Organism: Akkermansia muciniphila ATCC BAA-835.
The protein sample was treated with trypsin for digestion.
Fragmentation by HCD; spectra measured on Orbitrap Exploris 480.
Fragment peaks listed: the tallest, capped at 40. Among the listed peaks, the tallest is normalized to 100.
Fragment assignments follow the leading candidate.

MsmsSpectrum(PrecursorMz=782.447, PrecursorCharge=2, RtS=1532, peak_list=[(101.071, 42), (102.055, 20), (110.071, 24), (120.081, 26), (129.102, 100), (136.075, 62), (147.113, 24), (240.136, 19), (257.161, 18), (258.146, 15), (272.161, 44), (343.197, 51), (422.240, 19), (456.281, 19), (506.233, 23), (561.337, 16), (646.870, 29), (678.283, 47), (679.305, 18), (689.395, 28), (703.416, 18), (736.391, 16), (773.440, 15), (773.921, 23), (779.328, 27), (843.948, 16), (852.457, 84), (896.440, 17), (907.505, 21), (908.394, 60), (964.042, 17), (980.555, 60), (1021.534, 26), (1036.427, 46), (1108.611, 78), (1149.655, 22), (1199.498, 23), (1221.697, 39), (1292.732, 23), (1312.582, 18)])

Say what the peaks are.
y7	852.457
y9	1108.611
imm(Y)	136.075
y8	980.555
b4	343.197
b3	272.161
imm(Q)	101.071
y10	1221.697
y11 2+	646.870
y6	689.395
y11	1292.732
b5	456.281
y12 2+	703.416
int QK	257.161
y5	561.337
precursor-H2O 2+	773.440

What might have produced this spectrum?
SALALQKYQTALTR
Confidence: 0.99
Not ruled out: none in contention
Another precursor seems to contribute: SRFDGDTEQYLKTLHGQKLTQEQFQK [z=4] - y1 147.113, y3 422.240, b4 506.233, b6 678.283, b7 779.328, y8 1021.534, b9 1036.427, b10 1199.498, b11 1312.582